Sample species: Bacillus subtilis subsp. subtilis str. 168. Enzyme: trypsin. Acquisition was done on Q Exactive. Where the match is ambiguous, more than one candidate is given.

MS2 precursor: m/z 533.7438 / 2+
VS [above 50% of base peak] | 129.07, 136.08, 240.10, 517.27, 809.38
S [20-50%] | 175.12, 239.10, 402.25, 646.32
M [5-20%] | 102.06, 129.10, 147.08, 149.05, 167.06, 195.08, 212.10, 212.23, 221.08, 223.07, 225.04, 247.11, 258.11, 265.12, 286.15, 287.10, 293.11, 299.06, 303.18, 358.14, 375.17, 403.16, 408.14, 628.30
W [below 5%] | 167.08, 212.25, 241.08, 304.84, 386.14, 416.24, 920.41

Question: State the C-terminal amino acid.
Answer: R (arginine).

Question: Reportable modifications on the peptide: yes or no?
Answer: Modifications to report: none.

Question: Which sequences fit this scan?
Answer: EQYEDVQR
Reliability: 99%

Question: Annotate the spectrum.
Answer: 175.12 = y1, 303.18 = y2, 402.25 = y3, 517.27 = y4, 646.32 = y5, 809.38 = y6, 258.11 = b2, 286.15 = y2-NH3, 628.30 = y5-H2O, 920.41 = y7-NH3, 240.10 = b2-H2O, 241.08 = b2-NH3, 403.16 = b3-H2O, 102.06 = a1, 265.12 = internal YE-CO, 293.11 = internal YE, 408.14 = internal YED, 136.08 = imm. Y

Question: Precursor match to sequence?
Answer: The m/z calculates to 533.7436, so the error is +0.3 ppm.

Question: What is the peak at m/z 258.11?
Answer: m/z 258.11 is due to b2, that is, the first 2 residues (EQ), charge 1+.

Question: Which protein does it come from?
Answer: Regulatory protein YlbF (ylbF, O34412), residues 55 to 62.

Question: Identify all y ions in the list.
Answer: y1, y2, y3, y4, y5 and y6.